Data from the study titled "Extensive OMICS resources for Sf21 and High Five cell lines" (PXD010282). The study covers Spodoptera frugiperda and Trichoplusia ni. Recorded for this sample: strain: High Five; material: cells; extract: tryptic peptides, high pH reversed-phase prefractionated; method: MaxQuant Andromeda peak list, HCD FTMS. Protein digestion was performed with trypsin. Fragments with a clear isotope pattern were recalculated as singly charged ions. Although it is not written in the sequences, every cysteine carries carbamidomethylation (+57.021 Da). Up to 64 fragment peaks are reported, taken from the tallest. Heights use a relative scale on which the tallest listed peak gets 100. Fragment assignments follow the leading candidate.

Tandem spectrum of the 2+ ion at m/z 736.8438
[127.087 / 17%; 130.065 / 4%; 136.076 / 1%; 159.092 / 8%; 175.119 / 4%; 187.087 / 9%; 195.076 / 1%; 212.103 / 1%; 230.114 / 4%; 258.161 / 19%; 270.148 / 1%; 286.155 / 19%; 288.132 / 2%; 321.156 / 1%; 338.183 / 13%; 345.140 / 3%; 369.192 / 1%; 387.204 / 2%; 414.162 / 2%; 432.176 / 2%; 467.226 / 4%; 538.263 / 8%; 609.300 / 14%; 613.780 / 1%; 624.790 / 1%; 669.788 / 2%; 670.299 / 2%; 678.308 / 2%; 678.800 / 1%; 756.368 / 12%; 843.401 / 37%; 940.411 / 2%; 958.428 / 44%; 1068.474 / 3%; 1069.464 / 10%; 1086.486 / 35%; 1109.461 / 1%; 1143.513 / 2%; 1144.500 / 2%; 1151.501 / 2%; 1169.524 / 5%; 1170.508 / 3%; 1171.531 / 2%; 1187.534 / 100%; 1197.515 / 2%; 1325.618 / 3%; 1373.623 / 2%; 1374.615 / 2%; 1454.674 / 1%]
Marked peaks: 175.12 (y(1) +R); 338.18 (y(2) +Y); 467.23 (y(3) +E); 538.26 (y(4) +A); 609.30 (y(5) +A); 756.37 (y(6) +F); 843.40 (y(7) +S); 958.43 (y(8) +D); 1086.49 (y(9) +Q); 1187.53 (y(10) +T); 1373.62 (y(11) +W); 286.16 (b(2) +VW); 387.20 (b(3) +T); 321.16 (y(2)-NH3); 940.41 (y(8)-H2O); 1068.47 (y(9)-H2O); 1069.46 (y(9)-NH3); 1169.52 (y(10)-H2O); 1170.51 (y(10)-NH3); 678.31 (y(11)-H2O²⁺); 678.80 (y(11)-NH3²⁺); 369.19 (b(3)-H2O); 258.16 (a(2)); 212.10 (internal-TQ-H2O); 230.11 (internal-TQ); 288.13 (internal-WT); 345.14 (internal-TQD); 432.18 (internal-TQDS); 136.08 (imm Y); 159.09 (imm W); 1374.62 (y(11) 13C)
Proposed peptide: VWTQDSFAAEYR
How sure: firm
Alternatives: none in contention
Chemical formula: C67H93N17O21
Monoisotopic mass: 1471.6732 Da
Intensity explained: 87%
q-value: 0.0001
From protein: Rab proteins geranylgeranyltransferase component A (LOC113508531, A0A7E5X2K3)
Location: 108-119
Residues the ladder does not order: none